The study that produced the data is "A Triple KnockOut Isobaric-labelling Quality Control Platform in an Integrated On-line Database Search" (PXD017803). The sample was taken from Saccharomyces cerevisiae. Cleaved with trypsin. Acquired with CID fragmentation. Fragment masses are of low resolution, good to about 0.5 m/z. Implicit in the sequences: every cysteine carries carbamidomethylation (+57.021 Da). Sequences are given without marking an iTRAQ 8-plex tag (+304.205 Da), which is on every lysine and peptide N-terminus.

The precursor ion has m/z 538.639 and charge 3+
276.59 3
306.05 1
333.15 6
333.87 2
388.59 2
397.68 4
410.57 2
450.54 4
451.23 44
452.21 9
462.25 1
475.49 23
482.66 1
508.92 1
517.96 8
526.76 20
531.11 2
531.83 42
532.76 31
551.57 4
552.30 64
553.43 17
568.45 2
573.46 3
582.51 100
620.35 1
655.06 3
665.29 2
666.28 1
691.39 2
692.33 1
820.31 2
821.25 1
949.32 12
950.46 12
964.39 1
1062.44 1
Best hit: EWAEEITK - almost certain
PTMs: only the fixed ones
Elemental formula: C59[13C]14H116N16[15N]2O22
Calculated monoisotopic mass: 1612.8922 Da
Matched intensity: 77%
Bond coverage: 4 of 7
From protein: Leucine--tRNA ligase, cytoplasmic (CDC60, P26637)
Precursor neutral mass: 1612.895 Da
Marked peaks:
y1+ 451.23
y2+ 552.30
y2++ 276.59
y3+ 665.29
y3++ 333.15
y4++ 397.68
b4+ 820.31
b4++ 410.57
b5+ 949.32
b5++ 475.49
b6+ 1062.44
b6++ 531.83
b7++ 582.51
b7-H2O++ 573.46
y1+ isotope 452.21
y2+ isotope 553.43
b4+ isotope 821.25